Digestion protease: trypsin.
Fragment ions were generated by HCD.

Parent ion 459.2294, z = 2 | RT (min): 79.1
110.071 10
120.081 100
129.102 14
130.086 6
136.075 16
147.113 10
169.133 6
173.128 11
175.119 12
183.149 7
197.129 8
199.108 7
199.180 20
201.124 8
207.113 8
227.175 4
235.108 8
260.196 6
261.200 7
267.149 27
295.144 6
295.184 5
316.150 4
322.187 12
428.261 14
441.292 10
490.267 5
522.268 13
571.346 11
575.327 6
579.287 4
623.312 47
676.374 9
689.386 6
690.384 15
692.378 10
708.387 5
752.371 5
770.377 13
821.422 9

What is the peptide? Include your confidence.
{"FFTAEFR": "99%"}

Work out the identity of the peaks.
120.081,F immonium
175.119,y1
267.149,a2
295.144,b2
322.187,y2
522.268,y4
623.312,y5
752.371,y6-H2O
770.377,y6

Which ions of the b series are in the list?
b2.

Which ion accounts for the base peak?
m/z 120.081, ion F immonium, the immonium ion of phenylalanine.